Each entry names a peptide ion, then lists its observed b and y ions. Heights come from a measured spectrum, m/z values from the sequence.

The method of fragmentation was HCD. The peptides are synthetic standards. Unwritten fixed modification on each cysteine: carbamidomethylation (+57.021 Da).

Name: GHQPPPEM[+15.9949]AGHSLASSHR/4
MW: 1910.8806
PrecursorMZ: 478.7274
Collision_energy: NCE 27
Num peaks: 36
175.119 9 y1
195.088 46 b2
200.109 4 y3++
210.603 4 b4++
243.625 5 y4++
259.130 41 b5++
279.143 3 y5++
307.656 29 b6++
312.178 5 y2
323.146 62 b3
372.177 14 b7++
379.201 4 y7++
390.521 5 y11+++
399.210 10 y3
420.199 68 b4
445.695 8 b8++
447.731 9 y8++
465.886 9 y13+++
476.241 18 y9++
486.242 26 y4
498.237 31 y14+++
511.760 44 y10++
517.252 38 b5
530.588 71 y15+++
557.279 29 y5
585.278 100 y11++
621.770 3 b12++
649.799 44 y12++
670.363 10 y6
698.325 99 y13++
713.830 4 b14++
743.347 8 b7
746.852 25 y14++
757.395 17 y7
894.454 3 y8
951.476 3 y9

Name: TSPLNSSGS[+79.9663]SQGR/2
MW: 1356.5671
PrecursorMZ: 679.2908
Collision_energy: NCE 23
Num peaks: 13
189.087 2 b2
232.140 1 y2
399.224 2 b4
513.267 2 b5
585.251 100 y11++
600.299 1 b6
628.767 4 y12++
671.251 6 y6
758.283 6 y7
845.315 6 y8
959.358 8 y9
1072.442 1 y10
1169.495 4 y11

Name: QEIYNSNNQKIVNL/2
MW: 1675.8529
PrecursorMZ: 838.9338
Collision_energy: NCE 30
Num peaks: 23
132.102 5 y1
246.145 47 y2
258.108 100 b2
345.213 11 y3
371.193 63 b3
458.297 1 y4
534.256 8 b4
586.392 17 y5
648.299 3 b5
666.831 6 b11++
714.451 3 y6
773.386 2 b13++
828.494 4 y7
849.374 8 b7
942.537 5 y8
1029.569 8 y9
1091.475 6 b9
1143.612 15 y10
1219.570 3 b10
1306.675 14 y11
1332.654 5 b11
1419.759 5 y12
1431.723 5 b12